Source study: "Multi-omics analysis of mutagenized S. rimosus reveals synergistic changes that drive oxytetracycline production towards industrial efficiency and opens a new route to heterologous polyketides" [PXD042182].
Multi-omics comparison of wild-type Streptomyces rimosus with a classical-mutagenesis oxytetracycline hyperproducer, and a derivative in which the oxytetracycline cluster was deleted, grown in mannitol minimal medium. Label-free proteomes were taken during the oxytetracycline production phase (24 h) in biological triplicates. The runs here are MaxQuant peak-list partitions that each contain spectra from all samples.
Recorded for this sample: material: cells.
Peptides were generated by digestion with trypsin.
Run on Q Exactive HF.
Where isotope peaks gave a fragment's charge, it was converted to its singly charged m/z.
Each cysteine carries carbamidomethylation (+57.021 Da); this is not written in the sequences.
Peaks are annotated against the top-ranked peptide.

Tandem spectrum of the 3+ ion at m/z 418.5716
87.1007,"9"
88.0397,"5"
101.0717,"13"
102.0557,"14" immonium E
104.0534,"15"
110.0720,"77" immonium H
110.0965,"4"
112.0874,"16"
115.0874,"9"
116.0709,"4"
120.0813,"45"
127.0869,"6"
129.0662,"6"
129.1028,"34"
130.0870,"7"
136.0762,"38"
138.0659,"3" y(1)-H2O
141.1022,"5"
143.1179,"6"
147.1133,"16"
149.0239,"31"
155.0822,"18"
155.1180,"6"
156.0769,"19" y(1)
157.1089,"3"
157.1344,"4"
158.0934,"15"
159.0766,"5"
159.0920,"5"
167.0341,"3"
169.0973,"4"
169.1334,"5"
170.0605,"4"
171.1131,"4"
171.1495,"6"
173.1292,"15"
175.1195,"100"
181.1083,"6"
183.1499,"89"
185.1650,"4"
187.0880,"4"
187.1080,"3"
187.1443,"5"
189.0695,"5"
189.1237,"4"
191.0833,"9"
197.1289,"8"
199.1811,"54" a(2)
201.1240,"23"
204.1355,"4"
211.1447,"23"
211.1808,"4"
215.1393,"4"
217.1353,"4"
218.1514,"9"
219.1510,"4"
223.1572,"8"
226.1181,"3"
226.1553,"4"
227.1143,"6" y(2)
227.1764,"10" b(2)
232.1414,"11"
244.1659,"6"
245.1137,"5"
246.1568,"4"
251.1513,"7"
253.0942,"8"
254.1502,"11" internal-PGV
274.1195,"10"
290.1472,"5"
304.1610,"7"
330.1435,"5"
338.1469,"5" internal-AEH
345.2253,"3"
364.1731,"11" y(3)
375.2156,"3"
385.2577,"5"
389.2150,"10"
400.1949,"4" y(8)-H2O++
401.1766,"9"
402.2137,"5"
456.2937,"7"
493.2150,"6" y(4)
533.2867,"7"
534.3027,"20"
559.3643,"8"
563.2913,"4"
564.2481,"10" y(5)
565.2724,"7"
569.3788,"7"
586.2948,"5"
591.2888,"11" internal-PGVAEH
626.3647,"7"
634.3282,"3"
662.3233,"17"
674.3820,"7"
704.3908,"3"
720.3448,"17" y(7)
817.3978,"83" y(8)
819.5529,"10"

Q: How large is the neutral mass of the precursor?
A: (m/z − 1.00728) × 3 = 1252.693 Da.

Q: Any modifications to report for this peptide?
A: None to report.

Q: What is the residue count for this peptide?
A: 12 residues long.

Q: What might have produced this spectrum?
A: LLPIPGVAEHAH
Assignment confidence: 99%